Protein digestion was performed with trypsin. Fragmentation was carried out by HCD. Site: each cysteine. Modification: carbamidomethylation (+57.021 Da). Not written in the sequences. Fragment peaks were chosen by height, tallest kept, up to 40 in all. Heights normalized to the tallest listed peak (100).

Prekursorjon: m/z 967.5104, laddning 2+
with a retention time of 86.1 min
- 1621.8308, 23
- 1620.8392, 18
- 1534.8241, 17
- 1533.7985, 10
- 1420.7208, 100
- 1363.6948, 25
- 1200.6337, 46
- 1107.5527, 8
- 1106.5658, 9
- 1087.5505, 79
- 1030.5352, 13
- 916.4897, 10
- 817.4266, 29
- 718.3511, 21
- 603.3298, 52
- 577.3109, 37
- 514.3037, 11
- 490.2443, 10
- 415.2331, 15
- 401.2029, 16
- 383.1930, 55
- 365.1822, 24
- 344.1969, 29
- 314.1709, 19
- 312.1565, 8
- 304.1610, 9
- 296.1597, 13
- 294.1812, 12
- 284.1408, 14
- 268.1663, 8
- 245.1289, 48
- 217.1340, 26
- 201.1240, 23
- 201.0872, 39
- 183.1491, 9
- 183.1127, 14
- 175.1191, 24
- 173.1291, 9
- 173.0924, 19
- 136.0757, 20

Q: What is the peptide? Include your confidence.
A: EAISIGYLGNVVDLWER, probability 0.99

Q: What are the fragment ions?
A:
| m/z | ion |
|---|---|
| 136.0757 | immonium Y |
| 173.0924 | a2 |
| 173.1291 | IS-CO internal |
| 175.1191 | y1 |
| 183.1127 | IS-H2O internal |
| 201.0872 | b2 |
| 201.1240 | IS internal |
| 296.1597 | b3-H2O |
| 304.1610 | y2 |
| 314.1709 | b3 |
| 383.1930 | b4-H2O |
| 401.2029 | b4 |
| 490.2443 | y3 |
| 603.3298 | y4 |
| 718.3511 | y5 |
| 817.4266 | y6 |
| 916.4897 | y7 |
| 1030.5352 | y8 |
| 1087.5505 | y9 |
| 1200.6337 | y10 |
| 1363.6948 | y11 |
| 1420.7208 | y12 |
| 1533.7985 | y13 |
| 1620.8392 | y14 |
| 1621.8308 | y14 isotope |